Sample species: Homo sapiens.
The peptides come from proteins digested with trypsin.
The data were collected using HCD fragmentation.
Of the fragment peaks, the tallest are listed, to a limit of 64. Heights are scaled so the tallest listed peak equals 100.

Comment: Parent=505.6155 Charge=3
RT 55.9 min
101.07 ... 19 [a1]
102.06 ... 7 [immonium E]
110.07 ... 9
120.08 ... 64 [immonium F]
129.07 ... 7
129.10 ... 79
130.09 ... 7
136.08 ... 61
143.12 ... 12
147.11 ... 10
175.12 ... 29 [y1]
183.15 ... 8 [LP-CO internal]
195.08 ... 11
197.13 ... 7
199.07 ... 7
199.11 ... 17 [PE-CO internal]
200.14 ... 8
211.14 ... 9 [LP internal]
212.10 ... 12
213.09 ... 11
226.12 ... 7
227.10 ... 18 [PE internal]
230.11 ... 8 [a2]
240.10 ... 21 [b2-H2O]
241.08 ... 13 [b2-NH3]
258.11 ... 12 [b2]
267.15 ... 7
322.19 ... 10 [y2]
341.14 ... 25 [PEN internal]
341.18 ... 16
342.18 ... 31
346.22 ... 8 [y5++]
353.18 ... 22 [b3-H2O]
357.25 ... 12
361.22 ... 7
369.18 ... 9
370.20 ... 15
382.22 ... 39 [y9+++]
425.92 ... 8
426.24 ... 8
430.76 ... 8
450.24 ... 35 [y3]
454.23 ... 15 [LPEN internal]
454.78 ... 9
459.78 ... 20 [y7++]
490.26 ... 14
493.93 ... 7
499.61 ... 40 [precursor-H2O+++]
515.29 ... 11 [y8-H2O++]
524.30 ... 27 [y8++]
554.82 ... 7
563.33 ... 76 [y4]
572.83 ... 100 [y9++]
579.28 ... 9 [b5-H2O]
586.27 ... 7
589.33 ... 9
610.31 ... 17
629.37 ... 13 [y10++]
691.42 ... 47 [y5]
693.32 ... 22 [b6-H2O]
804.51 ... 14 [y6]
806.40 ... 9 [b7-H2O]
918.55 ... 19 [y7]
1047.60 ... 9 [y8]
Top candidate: QELPENLKIQFR
Probability: 0.99
PTMs: none
Formula: C68H111N19O20
Calculated mass: 1513.8253 Da
Cleavages seen: 10 of 11
Protein's organism: Homo sapiens
Measured neutral mass: 1513.825 Da
Order not shown by the fragments: Q1-E2